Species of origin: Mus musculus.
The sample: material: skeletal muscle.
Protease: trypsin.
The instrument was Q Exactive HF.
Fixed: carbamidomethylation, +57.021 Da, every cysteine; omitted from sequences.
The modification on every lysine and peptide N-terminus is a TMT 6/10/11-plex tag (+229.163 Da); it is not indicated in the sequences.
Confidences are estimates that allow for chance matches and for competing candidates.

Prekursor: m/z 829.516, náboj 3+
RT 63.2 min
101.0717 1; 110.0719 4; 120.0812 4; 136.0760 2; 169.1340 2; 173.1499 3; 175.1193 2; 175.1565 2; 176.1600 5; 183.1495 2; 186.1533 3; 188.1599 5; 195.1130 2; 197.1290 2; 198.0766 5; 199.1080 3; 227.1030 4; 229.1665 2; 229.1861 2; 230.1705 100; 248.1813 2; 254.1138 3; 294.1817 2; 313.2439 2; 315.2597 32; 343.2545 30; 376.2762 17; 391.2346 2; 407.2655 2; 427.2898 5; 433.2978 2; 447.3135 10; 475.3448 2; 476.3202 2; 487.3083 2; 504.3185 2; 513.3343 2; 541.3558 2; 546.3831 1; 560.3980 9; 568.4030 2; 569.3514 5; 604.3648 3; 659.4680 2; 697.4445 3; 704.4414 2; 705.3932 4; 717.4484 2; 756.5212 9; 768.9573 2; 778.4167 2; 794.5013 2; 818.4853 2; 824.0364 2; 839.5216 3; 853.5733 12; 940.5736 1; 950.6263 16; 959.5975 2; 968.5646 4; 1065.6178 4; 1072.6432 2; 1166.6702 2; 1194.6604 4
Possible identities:
#1 IPEPSSPIKEPPPVLAK (very strong)
Formula: C108[13C]12H199N22[15N]3O30 | Intensity explained: 77% | Cleavages seen: 11 of 16 | Protein match: Myopalladin (Mypn, Q5DTJ9) | Taxon: Mus musculus | Observed mass: 2485.526 Da | Stretches of unproven order: P2-E3, P4-S6, P7-K9
Assigned peaks: 230.1705 [intact tag] | 315.2597 [a1] | 343.2545 [b1] | 376.2762 [y1] | 950.6263 [y7] | 853.5733 [y6] | 447.3135 [y2] | 756.5212 [y5] | 560.3980 [y3] | 569.3514 [b3] | 427.2898 [y6(2+)] | 227.1030 [int(PE)] | 697.4445 [int(PIKE)] | 199.1080 [int(PE-CO)] | 839.5216 [int(PSSPIK)] | 959.5975 [y14(2+)] | 195.1130 [int(PP)] | 768.9573 [b10(2+)] | 794.5013 [int(PIKEP)] | 824.0364 [y11(2+)] | 197.1290 [int(PV)] | 568.4030 [int(PIK)] | 294.1817 [int(PPV)] | 169.1340 [int(PV-CO)] | 407.2655 [int(PPVL)] | 391.2346 [int(PPPV)] | 487.3083 [int(KE)] | 504.3185 [int(PPPVL)] | 1072.6432 [y16(2+)] | 541.3558 [a3] | 659.4680 [y4] | 704.4414 [b9(2+)]